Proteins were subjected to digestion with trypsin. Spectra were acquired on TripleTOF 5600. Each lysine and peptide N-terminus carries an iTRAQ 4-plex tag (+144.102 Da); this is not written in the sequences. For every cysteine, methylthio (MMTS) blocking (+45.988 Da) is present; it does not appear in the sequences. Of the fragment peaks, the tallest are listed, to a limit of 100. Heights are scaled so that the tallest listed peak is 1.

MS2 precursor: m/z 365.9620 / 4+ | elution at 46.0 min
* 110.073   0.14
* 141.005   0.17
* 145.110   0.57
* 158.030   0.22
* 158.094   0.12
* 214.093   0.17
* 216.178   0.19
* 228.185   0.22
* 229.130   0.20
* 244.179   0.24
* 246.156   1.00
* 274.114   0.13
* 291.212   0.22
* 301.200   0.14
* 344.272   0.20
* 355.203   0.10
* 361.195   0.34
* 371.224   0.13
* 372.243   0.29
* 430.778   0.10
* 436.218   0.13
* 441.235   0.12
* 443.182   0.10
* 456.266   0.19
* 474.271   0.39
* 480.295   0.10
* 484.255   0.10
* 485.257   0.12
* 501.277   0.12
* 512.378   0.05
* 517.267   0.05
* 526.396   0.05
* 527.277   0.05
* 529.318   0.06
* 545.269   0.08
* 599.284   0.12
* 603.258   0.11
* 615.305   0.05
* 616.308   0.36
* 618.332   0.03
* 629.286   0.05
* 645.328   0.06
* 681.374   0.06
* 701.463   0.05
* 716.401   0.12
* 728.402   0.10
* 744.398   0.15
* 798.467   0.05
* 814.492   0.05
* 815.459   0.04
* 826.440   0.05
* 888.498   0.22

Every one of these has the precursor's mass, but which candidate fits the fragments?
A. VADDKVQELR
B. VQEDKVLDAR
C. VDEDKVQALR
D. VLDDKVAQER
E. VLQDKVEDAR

Answer: B

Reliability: secure
Fragment ions: y2 at 246.156 | whole tag at 145.110 | y4 at 474.271 | b4 at 616.308 | b2 at 372.243 | b1 at 244.179 | b5 at 888.498 | y2-NH3 at 229.130 | y1-NH3 at 158.094 | b3 at 501.277 | b4-NH3 at 599.284 | b2-NH3 at 355.203 | b3-NH3 at 484.255